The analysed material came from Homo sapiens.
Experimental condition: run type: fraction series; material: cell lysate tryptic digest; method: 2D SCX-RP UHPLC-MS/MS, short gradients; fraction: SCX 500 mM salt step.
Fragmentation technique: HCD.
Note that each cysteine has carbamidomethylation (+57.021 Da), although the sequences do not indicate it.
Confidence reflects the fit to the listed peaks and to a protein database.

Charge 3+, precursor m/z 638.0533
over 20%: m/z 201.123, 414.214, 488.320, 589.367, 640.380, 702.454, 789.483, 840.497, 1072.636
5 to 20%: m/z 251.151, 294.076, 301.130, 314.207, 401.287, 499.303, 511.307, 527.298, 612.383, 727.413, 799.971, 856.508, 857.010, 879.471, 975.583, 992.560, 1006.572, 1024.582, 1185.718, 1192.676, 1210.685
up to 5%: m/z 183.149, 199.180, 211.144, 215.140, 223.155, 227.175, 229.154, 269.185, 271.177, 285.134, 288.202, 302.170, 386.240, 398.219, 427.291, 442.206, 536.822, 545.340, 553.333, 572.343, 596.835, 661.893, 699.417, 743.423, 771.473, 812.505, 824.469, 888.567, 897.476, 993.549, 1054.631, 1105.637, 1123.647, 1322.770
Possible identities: {"SLLLYHLPSVSITSLLR": "99%"}
Modified residues: none; Molecular formula: C89H150N22O24; Calculated mass: 1911.1193 Da; Bond coverage: 14 of 16; Precursor neutral mass: 1911.138 Da; Order taken from the database: S1-L2, L16-R17
Assignments: 183.15 -> internal LP-CO, 199.18 -> internal LL-CO, 201.12 -> b2, 211.14 -> internal LP, 215.14 -> internal IT, 223.16 -> internal HL-CO, 227.18 -> internal LL, 251.15 -> internal HL, 271.18 -> y2-NH3, 288.20 -> y2, 301.13 -> internal YH, 302.17 -> internal SIT, 314.21 -> b3, 386.24 -> y7-H2O++, 401.29 -> y3, 414.21 -> internal LYH, 427.29 -> b4, 488.32 -> y4, 527.30 -> internal LLYH, 536.82 -> y10++, 572.34 -> b5-H2O, 589.37 -> y5, 596.84 -> b11-H2O++, 661.89 -> y12++, 699.42 -> a6, 702.45 -> y6, 727.41 -> b6, 743.42 -> y13++, 771.47 -> y7-H2O, 789.48 -> y7, 799.97 -> y14++, 812.51 -> a7, 840.50 -> b7, 856.51 -> y15++, 857.01 -> y15++ isotope, 975.58 -> y9, 1006.57 -> b9-H2O, 1024.58 -> b9, 1054.63 -> y10-H2O, 1072.64 -> y10, 1105.64 -> b10-H2O, 1123.65 -> b10, 1185.72 -> y11, 1192.68 -> b11-H2O, 1210.69 -> b11, 1322.77 -> y12